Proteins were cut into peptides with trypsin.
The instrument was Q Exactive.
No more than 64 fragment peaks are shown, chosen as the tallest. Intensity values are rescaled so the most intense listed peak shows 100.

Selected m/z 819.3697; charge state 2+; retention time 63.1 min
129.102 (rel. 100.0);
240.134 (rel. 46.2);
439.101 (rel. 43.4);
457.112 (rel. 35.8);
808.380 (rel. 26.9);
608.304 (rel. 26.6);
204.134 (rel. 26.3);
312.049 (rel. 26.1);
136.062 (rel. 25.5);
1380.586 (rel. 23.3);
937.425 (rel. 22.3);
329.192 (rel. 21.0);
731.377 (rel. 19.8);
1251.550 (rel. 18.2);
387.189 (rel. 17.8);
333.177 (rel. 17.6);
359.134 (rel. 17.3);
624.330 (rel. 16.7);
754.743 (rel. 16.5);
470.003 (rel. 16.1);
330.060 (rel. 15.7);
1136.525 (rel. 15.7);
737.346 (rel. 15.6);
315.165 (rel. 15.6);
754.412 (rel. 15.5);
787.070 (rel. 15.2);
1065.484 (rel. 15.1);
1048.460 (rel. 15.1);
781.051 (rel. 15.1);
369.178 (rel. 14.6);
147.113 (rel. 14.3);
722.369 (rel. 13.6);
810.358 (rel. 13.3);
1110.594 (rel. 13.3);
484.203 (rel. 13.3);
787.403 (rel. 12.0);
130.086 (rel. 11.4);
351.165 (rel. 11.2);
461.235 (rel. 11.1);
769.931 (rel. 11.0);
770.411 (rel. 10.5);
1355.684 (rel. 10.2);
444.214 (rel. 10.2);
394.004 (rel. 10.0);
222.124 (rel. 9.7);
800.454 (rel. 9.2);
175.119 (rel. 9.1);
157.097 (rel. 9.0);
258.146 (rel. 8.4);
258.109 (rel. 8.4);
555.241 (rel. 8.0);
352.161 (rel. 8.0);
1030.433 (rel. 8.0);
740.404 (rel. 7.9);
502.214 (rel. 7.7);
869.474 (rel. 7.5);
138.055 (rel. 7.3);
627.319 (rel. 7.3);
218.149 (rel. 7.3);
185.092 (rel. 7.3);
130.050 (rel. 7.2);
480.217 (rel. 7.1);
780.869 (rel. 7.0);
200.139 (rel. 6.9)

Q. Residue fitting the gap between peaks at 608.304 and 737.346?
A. Subtraction gives 129.042, which matches the residue mass of glutamate (E) (129.043).

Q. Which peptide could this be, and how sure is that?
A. EKEDAQEAEFQEGK
Confidence: firm
Other candidates: none found

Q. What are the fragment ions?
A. {"y1": 147.113, "y2": 204.134, "y3": 333.177, "y4": 461.235, "y5": 608.304, "y6": 737.346, "y7": 808.380, "y8": 937.425, "y9": 1065.484, "y10": 1136.525, "y11": 1251.550, "y12": 1380.586, "b2": 258.146, "b3": 387.189, "b4": 502.214, "b9": 1030.433, "y1-H2O": 129.102, "y1-NH3": 130.086, "y3-H2O": 315.165, "y9-NH3": 1048.460, "b2-H2O": 240.134, "b3-H2O": 369.178, "b4-H2O": 484.203, "b5-H2O": 555.241, "p-H2O++": 810.358, "internal-QE": 258.109}

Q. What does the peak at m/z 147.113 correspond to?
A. m/z 147.113 is assigned as y1, that is, the last residue (K), charge 1+.